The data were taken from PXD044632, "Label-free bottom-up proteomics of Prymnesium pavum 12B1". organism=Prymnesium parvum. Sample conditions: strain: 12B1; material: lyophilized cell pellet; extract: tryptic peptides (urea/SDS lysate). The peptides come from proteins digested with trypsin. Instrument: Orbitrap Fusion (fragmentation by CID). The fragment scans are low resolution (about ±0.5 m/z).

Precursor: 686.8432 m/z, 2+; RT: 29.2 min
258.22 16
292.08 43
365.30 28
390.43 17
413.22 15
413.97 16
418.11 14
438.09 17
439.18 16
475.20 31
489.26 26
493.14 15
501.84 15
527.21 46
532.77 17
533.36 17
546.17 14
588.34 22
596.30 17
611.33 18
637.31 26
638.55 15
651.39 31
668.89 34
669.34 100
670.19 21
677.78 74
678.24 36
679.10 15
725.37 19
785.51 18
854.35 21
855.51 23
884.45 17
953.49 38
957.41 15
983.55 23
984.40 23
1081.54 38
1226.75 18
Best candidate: YQQVEHVVNEK
Estimated confidence: near certain
Close rivals: nothing close
Chemical formula: C60H93N17O20; Precursor error: -4.7 ppm; Backbone bonds with an ion: 7 of 10; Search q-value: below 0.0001; Protein: cGMP-dependent protein kinase (AB1Y20_005965, A0AB34J4E9); Residues: 505-515; Neutral mass: 1371.672 Da; Residues whose order the peaks leave open: Y1-Q2, N9-K11
Labelled peaks: prec-H2O 2+ at 677.78 | b2 at 292.08 | y9 at 1081.54 | y8 at 953.49 | y4 at 489.26 | b8 at 983.55 | y5 at 588.34 | y7 at 854.35 | y6 at 725.37 | b7 at 884.45 | y10-H2O 2+ at 596.30 | y2-H2O at 258.22